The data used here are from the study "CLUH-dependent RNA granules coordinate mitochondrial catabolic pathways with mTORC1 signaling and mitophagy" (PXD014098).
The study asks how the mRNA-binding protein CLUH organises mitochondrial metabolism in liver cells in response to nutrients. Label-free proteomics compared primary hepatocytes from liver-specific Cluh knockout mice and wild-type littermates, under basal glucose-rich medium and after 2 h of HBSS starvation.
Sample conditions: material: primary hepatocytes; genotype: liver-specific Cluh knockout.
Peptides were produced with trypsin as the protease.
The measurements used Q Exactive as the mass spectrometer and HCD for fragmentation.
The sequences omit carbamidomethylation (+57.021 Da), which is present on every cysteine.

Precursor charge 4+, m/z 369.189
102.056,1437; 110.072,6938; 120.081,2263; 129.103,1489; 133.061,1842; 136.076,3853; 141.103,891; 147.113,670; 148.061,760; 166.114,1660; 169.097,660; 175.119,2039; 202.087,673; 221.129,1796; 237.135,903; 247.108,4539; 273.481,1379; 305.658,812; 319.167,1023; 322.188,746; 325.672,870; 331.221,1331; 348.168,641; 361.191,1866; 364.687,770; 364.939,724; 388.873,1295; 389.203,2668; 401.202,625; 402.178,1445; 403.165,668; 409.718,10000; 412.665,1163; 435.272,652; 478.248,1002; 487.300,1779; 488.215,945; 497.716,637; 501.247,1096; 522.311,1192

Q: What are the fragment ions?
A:
m/z 175.119: y1+ +R
m/z 331.221: y2+ +R
m/z 166.114: y2++
m/z 325.672: y5++ +FGD
m/z 361.191: y6++ +A
m/z 409.718: y7++ +P
m/z 273.481: y7+++
m/z 478.248: y8++ +H
m/z 319.167: y8+++
m/z 401.202: y7-NH3++
m/z 402.178: b3-H2O+
m/z 403.165: b3-NH3+
m/z 501.247: b4-H2O+
m/z 364.687: precursor-H2O++++
m/z 141.103: int(PA-CO)
m/z 169.097: int(PA)
m/z 237.135: int(VH)
m/z 488.215: int(PAFGD)
m/z 110.072: imm(H)
m/z 120.081: imm(F)
m/z 136.076: imm(Y)
m/z 364.939: precursor-H2O++++ M+1

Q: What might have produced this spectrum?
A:
1. QYQVHPAFGDRR, 99%